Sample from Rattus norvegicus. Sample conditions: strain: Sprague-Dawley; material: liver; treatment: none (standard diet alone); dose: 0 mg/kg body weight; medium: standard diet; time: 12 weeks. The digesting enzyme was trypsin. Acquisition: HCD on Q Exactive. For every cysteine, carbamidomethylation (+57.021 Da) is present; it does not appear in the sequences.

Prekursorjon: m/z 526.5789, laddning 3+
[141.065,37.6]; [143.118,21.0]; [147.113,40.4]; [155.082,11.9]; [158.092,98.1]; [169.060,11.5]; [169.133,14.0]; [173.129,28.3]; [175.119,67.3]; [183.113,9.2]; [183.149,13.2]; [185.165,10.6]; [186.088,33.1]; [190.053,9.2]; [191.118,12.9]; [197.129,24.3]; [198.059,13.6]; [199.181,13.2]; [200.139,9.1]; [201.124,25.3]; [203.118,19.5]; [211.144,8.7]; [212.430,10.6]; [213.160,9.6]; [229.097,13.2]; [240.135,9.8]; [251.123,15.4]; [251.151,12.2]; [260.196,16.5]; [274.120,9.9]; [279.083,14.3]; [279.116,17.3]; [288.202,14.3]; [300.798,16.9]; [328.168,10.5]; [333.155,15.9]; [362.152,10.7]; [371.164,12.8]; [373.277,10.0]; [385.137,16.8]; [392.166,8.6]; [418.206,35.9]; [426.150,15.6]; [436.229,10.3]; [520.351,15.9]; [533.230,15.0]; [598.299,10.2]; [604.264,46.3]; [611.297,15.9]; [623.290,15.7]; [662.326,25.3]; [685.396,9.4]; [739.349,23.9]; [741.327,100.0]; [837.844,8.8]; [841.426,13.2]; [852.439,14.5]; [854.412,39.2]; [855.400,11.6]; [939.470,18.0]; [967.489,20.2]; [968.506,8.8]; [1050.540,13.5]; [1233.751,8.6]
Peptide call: NAFMM(+15.99)LIHADQDR
Confidence: 55%
Alternatives: NAFM(+15.99)MLIHADQDR (40%)
Taxon: Rattus norvegicus; Measured neutral mass: 1576.715 Da
Assignments for the leading candidate:
[141.065,37.6] ?; [143.118,21.0] ?; [147.113,40.4] ?; [155.082,11.9] ?; [158.092,98.1] a2; [169.060,11.5] b2-NH3; [169.133,14.0] ?; [173.129,28.3] ?; [175.119,67.3] y1; [183.113,9.2] ?; [183.149,13.2] ?; [185.165,10.6] ?; [186.088,33.1] b2; [190.053,9.2] ?; [191.118,12.9] ?; [197.129,24.3] ?; [198.059,13.6] ?; [199.181,13.2] ?; [200.139,9.1] ?; [201.124,25.3] ?; [203.118,19.5] ?; [211.144,8.7] ?; [212.430,10.6] ?; [213.160,9.6] ?; [229.097,13.2] ?; [240.135,9.8] ?; [251.123,15.4] internal FM-CO; [251.151,12.2] internal IH; [260.196,16.5] ?; [274.120,9.9] ?; [279.083,14.3] internal MM(+15.99); [279.116,17.3] internal FM; [288.202,14.3] ?; [300.798,16.9] ?; [328.168,10.5] ?; [333.155,15.9] b3; [362.152,10.7] ?; [371.164,12.8] y6++; [373.277,10.0] ?; [385.137,16.8] ?; [392.166,8.6] internal MM(+15.99)L; [418.206,35.9] y3; [426.150,15.6] internal FMM(+15.99); [436.229,10.3] ?; [520.351,15.9] ?; [533.230,15.0] y4; [598.299,10.2] ?; [604.264,46.3] y5; [611.297,15.9] ?; [623.290,15.7] y10++; [662.326,25.3] ?; [685.396,9.4] ?; [739.349,23.9] ?; [741.327,100.0] y6; [837.844,8.8] ?; [841.426,13.2] ?; [852.439,14.5] ?; [854.412,39.2] y7; [855.400,11.6] ?; [939.470,18.0] ?; [967.489,20.2] y8; [968.506,8.8] ?; [1050.540,13.5] y9-CH4SO; [1233.751,8.6] ?